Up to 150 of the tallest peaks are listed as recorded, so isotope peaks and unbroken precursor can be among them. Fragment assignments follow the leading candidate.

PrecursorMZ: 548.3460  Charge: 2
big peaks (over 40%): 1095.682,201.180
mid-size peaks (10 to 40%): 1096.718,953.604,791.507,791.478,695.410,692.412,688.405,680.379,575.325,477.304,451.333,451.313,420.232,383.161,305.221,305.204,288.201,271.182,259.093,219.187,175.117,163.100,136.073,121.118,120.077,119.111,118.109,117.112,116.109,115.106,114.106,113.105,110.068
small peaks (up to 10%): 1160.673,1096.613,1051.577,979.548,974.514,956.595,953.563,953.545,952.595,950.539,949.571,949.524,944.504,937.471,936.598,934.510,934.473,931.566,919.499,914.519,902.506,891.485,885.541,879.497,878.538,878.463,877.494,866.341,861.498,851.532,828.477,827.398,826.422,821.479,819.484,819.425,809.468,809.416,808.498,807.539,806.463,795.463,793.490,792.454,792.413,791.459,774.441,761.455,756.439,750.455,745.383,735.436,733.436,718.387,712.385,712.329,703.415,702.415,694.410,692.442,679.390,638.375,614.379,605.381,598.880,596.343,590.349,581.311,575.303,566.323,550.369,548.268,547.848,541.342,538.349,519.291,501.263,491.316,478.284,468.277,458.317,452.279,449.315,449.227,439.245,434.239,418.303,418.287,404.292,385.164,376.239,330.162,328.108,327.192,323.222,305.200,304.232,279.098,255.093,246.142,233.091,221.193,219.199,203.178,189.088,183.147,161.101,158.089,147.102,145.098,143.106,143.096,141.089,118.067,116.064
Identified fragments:
* 113.11 = reporter
* 114.11 = reporter
* 115.11 = reporter
* 116.11 = reporter
* 117.11 = reporter
* 118.11 = reporter
* 119.11 = reporter
* 121.12 = reporter
* 158.09 = y1-NH3
* 175.12 = y1
* 271.18 = y2-NH3
* 288.20 = y2
* 404.29 = b1
* 458.32 = y4
* 491.32 = b2
* 605.38 = y5
* 638.38 = b3
* 692.41 = y6
* 695.41 = b4
* 808.50 = b5
Putative IDs: {"(+304.21)-VSFGLLR": "strong, 90%"}
Precursor error: +1.8 ppm; Intensity explained: 23%; Bonds covered: 6 of 6

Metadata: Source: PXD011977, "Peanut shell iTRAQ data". Species sampled: Arachis hypogaea. Sample details: run type: fraction series; material: shell; extract: high-pH reversed-phase peptide fraction; itraq channels: mixed treatment conditions. The peptides result from digestion with trypsin. Tandem mass spectra were obtained on TripleTOF 5600.